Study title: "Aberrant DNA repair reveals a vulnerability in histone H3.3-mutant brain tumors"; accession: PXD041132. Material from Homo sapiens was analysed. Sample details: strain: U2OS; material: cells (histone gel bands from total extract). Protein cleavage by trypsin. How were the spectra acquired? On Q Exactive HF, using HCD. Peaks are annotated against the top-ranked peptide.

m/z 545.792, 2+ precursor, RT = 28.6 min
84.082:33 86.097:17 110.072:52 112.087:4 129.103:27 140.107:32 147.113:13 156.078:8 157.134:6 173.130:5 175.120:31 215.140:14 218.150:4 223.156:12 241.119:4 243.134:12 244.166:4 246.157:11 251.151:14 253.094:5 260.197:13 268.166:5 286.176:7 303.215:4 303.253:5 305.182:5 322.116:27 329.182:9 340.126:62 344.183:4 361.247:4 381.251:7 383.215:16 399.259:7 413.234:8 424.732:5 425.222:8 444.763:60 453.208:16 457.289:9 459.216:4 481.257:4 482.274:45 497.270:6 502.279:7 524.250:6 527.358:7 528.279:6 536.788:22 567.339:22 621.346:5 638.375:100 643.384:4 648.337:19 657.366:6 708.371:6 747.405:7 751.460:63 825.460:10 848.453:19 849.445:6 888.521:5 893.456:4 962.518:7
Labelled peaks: {"86.097": "L/I immonium", "110.072": "H immonium", "112.087": "R-NH3 immonium", "175.120": "y(1)", "223.156": "internal HL-CO", "246.157": "y(2)", "251.151": "internal HL", "253.094": "internal DH", "322.116": "b(3)-H2O", "340.126": "b(3)", "383.215": "y(3)", "444.763": "y(7)^2", "453.208": "b(4)", "502.279": "y(8)^2", "524.250": "b(5)", "536.788": "precursor-H2O^2", "567.339": "y(4)", "621.346": "y(5)-NH3", "638.375": "y(5)", "708.371": "b(6)", "751.460": "y(6)", "888.521": "y(7)"}
First choice: SDHLAK(+56.03)HAR
Estimated probability: 0.90
Alternatives: n/a
PTMs: propionylation on K6 | Elemental formula: C46H75N17O14 | Calculated monoisotopic mass: 1089.5679 Da | Matched intensity: 58% | Species: Homo sapiens | Residues the ladder does not order: none